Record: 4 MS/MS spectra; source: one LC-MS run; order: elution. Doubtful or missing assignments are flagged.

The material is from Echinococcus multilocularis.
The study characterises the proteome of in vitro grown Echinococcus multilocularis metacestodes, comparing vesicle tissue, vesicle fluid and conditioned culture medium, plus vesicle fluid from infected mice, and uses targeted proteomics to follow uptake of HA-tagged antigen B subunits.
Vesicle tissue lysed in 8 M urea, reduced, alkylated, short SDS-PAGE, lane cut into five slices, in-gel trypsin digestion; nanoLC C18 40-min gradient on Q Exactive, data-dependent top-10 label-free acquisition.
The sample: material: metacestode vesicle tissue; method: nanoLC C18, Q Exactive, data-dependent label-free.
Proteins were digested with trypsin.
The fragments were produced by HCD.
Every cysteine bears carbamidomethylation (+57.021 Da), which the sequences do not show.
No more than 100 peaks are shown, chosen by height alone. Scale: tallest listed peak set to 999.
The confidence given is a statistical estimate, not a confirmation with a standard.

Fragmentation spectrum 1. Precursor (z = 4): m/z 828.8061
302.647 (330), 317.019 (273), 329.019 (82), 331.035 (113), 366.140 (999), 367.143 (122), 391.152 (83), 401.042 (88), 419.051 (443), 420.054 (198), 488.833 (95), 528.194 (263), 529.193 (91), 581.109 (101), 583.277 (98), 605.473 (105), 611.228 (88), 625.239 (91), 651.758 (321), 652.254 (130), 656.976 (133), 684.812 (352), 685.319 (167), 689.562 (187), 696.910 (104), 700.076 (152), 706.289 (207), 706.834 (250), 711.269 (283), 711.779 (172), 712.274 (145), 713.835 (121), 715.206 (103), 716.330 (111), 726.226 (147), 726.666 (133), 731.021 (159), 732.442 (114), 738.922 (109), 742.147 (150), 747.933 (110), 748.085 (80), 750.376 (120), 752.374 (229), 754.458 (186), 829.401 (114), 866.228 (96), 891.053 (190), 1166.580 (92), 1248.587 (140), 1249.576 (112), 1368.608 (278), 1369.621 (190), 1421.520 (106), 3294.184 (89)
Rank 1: none found

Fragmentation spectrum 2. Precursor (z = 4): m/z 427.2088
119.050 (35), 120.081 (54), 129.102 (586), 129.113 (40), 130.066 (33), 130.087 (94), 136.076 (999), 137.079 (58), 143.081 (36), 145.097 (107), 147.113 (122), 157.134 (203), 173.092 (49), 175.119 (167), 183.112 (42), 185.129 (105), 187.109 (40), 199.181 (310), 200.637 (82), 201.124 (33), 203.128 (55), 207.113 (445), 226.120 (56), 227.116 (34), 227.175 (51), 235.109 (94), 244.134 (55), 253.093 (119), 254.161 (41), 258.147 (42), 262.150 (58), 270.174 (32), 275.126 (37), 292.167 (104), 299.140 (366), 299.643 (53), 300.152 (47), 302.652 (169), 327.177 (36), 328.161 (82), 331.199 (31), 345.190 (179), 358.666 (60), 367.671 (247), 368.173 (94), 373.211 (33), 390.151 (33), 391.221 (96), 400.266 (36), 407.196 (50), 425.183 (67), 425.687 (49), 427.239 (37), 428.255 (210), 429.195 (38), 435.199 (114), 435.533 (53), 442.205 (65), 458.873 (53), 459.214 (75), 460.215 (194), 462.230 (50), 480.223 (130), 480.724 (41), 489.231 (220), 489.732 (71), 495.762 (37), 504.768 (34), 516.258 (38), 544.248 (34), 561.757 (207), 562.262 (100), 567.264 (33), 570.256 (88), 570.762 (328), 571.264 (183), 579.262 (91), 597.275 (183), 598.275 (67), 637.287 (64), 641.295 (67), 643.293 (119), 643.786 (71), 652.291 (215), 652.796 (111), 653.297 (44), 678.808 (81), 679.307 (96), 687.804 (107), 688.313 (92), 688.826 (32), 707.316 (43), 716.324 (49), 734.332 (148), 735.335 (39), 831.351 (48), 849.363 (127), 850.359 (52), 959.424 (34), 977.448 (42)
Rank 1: not identified

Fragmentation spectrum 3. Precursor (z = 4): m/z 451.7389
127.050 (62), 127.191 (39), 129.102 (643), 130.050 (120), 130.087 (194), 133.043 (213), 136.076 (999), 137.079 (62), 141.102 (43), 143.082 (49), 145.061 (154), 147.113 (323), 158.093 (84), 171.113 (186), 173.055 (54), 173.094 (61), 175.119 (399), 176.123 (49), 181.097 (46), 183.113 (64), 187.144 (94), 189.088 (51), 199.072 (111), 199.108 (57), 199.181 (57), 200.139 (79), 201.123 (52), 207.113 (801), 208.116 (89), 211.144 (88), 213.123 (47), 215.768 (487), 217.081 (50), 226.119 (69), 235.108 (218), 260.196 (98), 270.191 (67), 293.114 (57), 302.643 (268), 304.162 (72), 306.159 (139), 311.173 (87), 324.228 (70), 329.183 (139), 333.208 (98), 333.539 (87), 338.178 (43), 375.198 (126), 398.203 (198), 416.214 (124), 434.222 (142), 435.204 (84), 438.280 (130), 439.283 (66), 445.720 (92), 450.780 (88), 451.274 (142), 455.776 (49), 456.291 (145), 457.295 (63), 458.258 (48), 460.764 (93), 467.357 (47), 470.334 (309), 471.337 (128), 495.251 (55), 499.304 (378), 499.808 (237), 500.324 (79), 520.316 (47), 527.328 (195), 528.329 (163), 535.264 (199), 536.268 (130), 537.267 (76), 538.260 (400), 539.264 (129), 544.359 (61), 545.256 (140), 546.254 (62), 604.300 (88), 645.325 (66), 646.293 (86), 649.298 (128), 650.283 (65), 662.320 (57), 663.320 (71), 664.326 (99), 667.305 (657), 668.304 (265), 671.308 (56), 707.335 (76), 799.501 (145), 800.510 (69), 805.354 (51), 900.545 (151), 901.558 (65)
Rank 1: none found

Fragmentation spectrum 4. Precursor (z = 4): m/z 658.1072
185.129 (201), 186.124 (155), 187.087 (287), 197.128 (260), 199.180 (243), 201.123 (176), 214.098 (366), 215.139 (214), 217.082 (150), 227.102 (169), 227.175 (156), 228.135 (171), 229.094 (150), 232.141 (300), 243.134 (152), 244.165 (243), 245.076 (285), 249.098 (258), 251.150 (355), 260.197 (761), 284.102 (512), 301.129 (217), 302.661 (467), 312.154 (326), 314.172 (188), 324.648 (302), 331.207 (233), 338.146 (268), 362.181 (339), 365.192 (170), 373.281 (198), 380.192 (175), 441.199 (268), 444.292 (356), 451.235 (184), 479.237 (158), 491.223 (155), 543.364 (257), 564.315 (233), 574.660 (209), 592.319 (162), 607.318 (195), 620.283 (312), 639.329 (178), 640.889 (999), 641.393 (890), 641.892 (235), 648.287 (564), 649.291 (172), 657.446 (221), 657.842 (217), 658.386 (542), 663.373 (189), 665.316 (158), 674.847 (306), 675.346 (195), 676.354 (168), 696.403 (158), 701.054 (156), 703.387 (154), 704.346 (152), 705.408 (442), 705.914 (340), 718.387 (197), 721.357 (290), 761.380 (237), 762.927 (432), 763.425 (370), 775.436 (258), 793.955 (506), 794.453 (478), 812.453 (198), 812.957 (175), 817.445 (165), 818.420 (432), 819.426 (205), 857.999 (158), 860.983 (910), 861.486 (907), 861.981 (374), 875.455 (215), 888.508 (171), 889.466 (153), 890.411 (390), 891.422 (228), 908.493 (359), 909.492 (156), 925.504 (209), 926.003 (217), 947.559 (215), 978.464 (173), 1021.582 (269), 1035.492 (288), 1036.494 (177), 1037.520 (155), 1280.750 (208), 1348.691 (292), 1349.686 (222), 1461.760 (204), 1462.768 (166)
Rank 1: no reliable match